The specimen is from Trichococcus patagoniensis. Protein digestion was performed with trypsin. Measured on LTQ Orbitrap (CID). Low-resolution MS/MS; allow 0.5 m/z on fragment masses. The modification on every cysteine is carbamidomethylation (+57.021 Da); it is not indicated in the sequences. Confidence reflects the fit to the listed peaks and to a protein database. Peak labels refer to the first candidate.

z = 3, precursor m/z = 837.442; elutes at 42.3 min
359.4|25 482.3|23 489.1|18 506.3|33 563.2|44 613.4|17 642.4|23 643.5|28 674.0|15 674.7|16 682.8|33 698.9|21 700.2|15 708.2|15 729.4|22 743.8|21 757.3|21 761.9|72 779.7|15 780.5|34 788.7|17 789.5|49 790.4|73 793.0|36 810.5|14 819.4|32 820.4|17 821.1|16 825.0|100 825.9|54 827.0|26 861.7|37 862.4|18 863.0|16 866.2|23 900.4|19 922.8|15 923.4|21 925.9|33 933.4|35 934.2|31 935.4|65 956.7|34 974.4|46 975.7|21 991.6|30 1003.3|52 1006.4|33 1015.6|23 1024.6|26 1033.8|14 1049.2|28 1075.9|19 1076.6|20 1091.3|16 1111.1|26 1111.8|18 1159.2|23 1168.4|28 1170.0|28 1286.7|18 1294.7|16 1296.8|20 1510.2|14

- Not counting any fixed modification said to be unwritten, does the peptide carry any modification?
  No, none.

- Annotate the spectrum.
  * 825.0 = y15++
* 790.4 = y7
* 935.4 = y17++
* 1003.3 = b19++
* 789.5 = y14++
* 974.4 = b18++
* 563.2 = y5
* 933.4 = b9
* 506.3 = y4
* 991.6 = y18++
* 1024.6 = y9
* 359.4 = y3
* 642.4 = b6
* 743.8 = b14++
* 1076.6 = b20++
* 862.4 = b8
* 1286.7 = b12
* 700.2 = b13++

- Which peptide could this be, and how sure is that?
  #1 GEKLTIGYAPQQISSFNIGFPSR (confidence 99%)

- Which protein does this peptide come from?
  Zinc transport system ATP-binding protein (C8U37_10355, A0A2T5IPB9), residues 69 to 91.

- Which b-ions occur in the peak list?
  b6, b8, b9, b12, b13, b14, b18, b19 and b20.

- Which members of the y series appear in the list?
  y3, y4, y5, y7, y9, y14, y15, y17 and y18.